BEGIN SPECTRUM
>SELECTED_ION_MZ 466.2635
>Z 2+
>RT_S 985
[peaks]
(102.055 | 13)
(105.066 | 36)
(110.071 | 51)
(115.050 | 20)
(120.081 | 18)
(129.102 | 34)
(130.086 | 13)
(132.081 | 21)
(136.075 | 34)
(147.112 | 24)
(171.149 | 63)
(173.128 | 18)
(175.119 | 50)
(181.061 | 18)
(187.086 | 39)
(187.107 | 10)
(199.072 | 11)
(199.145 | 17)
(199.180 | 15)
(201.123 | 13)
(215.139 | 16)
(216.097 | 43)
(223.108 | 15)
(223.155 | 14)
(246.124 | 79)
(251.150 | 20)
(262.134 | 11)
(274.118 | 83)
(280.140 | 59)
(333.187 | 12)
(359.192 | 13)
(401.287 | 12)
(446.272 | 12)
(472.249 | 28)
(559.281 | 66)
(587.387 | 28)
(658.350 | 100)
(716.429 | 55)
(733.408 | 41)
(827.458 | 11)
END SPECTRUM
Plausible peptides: {"SQESVILR": "95%"}
Formula: C39H70N12O14 | Calculated monoisotopic mass: 930.5134 Da | Cleavages seen: 4 of 7 | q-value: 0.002 | Precursor neutral mass: 930.512 Da | Residues whose order the peaks leave open: S1-Q2, S4-V5
Ions assigned: 102.055 E immonium, 175.119 y1, 199.072 b2-17, 216.097 b2, 401.287 y3, 587.387 y5, 716.429 y6, 827.458 y7-17

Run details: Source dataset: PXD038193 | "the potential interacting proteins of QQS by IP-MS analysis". Organism: Arabidopsis thaliana. Anthers at flower stages 12-15 were collected; proteins were immunoprecipitated via the FLAG or GFP tag and analysed by LC-MS/MS on an LTQ instrument. Conditions of this sample: material: anthers; time: flower stage 12-15; genotype: wild type; extract: anti-FLAG immunoprecipitation. Enzymatic digestion was performed using trypsin. Instrument = LTQ; fragmentation = HCD.